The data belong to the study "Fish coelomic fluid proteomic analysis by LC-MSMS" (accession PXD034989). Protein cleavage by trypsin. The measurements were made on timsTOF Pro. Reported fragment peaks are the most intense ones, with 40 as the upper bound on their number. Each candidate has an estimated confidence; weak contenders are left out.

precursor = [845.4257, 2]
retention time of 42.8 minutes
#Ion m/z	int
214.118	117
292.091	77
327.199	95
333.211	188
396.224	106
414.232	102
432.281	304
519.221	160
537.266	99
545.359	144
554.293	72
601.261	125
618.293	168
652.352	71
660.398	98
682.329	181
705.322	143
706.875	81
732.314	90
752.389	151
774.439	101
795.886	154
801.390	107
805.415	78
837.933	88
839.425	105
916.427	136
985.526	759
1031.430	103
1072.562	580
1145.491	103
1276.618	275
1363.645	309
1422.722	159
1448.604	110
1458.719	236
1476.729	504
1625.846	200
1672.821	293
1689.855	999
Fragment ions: 333.211 y3 +VSK; 432.281 y4 +V; 545.359 y5 +L; 660.398 y6 +D; 774.439 y7 +N; 985.526 y9 +PN; 1072.562 y10 +S; 1276.618 y12 +GM(ox); 1363.645 y13 +S; 682.329 y13^2; 1476.729 y14 +L; 795.886 y15^2 +N; 214.118 b2 +VN; 327.199 b3 +L; 414.232 b4 +S; 618.293 b6 +GM(ox); 705.322 b7 +S; 916.427 b9 +PN; 1145.491 b11 +ND; 1458.719 y14-H2O; 396.224 b4-H2O; 554.293 b6-CH4SO; 601.261 b6-NH3
Proposed peptides:
* VNLSGM(ox)SPNNDLVVSK (prob. 99%)
Error: -2.1 ppm; Explained intensity: 63%; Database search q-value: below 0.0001; Precursor neutral mass: 1688.837 Da; Residues whose order the peaks leave open: G5-M6, P8-N9, V14-K16